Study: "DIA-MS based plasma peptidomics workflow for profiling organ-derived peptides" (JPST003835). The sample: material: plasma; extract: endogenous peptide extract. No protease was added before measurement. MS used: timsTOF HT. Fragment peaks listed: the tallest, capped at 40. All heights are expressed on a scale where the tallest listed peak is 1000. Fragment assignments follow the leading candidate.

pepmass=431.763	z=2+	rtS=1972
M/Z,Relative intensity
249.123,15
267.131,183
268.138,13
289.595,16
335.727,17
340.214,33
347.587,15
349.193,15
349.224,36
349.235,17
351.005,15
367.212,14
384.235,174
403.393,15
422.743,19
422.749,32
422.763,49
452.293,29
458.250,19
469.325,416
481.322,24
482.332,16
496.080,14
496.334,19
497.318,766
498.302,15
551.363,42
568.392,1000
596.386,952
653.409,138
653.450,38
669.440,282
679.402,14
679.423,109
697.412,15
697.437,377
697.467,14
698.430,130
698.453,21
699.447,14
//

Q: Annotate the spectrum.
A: 267.131 = y2, 384.235 = b4, 497.318 = b5, 596.386 = b6, 697.437 = b7, 349.224 = b7 2+, 249.123 = y2-H2O, 367.212 = b4-NH3, 679.423 = b7-H2O, 340.214 = b7-H2O 2+, 469.325 = a5, 568.392 = a6, 669.440 = a7, 422.749 = precursor-H2O 2+

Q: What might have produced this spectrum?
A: RGIGIVTF
Probability correct: 0.98

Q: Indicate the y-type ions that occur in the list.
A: y2.

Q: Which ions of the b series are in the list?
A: b4, b5, b6 and b7.

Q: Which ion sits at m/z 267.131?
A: mz=267.131; ion=y2; description=the last 2 residues (TF), charge 1+